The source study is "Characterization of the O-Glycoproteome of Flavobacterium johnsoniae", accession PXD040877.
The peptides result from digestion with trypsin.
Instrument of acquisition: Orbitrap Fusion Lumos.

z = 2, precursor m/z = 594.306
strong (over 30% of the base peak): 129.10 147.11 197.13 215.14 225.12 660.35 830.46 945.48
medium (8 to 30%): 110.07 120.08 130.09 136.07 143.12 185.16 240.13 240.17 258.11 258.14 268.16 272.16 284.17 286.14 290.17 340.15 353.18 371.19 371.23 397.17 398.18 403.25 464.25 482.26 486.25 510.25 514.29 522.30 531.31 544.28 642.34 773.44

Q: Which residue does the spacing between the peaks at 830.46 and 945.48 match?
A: The difference is 115.02, which corresponds to aspartate (D), residue mass 115.03.

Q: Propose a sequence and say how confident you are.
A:
1. ELDGIEQLE[Methyl]K | 90%

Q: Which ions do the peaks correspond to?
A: 129.10 -> y1-H2O, 130.09 -> y1-NH3, 147.11 -> y1, 215.14 -> a2, 225.12 -> b2-H2O, 258.11 -> internal-EQ, 272.16 -> y2-H2O, 286.14 -> internal-LDG, 290.17 -> y2, 340.15 -> b3-H2O, 353.18 -> internal-IEQ-H2O, 371.19 -> internal-IEQ, 397.17 -> b4-H2O, 403.25 -> y3, 510.25 -> b5-H2O, 514.29 -> y4-NH3, 531.31 -> y4, 642.34 -> y5-H2O, 660.35 -> y5, 773.44 -> y6, 830.46 -> y7, 945.48 -> y8

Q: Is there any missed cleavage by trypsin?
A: Missed cleavages: none.

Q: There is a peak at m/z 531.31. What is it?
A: The signal at m/z 531.31 is annotated y4: the last 4 residues (QLEK), charge 1+.

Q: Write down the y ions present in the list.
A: y1, y2, y3, y4, y5, y6, y7 and y8.